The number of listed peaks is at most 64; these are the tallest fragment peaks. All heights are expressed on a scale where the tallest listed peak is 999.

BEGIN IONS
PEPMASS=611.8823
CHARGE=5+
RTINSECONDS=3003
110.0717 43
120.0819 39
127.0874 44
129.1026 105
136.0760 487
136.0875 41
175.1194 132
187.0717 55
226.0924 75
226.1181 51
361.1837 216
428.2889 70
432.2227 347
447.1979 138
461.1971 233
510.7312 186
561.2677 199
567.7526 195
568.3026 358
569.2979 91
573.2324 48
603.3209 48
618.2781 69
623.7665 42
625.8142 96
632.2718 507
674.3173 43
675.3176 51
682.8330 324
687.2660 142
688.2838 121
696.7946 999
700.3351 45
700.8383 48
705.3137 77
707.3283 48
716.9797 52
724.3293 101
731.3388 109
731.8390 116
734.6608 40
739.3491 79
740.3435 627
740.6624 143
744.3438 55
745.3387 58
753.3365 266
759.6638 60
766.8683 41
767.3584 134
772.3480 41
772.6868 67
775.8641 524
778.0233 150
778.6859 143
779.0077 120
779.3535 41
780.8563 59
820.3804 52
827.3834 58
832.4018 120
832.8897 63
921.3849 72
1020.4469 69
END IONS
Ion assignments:
175.1194	y1 +R
361.1837	y3 +GE
432.2227	y4 +A
561.2677	y5 +E
724.3293	y6 +Y
568.3026	y10++
625.8142	y11++ +D
682.8330	y12++ +N
740.3435	y13++ +D
775.8641	y14++ +A
832.4018	y15++ +L
573.2324	b5
687.2660	b6 +N
921.3849	b8 +PH
461.1971	b8++
1020.4469	b9 +V
510.7312	b9++
567.7526	b10++ +N
632.2718	b11++ +E
696.7946	b12++ +E
753.3365	b13++ +L
778.0233	b21+++
820.3804	y7-NH3
674.3173	y12-NH3++
731.3388	y13-H2O++
731.8390	y13-NH3++
766.8683	y14-H2O++
767.3584	y14-NH3++
623.7665	b11-NH3++
688.2838	b12-NH3++
744.3438	b13-H2O++
187.0717	AD internal
110.0717	imm H
136.0760	imm Y
Shortlist: {"GDRDENPHVNEELADNDARALYEAGER": "99%"}
PTMs: none
Chemical formula: C124H191N41O50
Calculated mass: 3054.3663 Da
Error: +2.9 ppm
Explained intensity: 78%
Backbone bonds with an ion: 17 of 26
Source protein: Annexin (ANXA1, A0ABM5FSE0)
Location: 181-207
Measured neutral mass: 3054.375 Da
Order not shown by the fragments: G1-E5, P7-H8, A18-L21, G25-E26

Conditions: Organisms in this study: Anolis carolinensis and Pogona vitticeps. Tissue lysed in urea/thiourea/CHAPSO/DTT at 70 °C, homogenized, reduced, alkylated, SP3 bead cleanup, trypsin/LysC digestion, SPE; nano-LC Ultimate 3000 with Orbitrap Exploris 480 and FAIMS. Sample details: material: back skin. Proteolysis: trypsin. Instrument used: Orbitrap Exploris 480. Fragmentation used: HCD.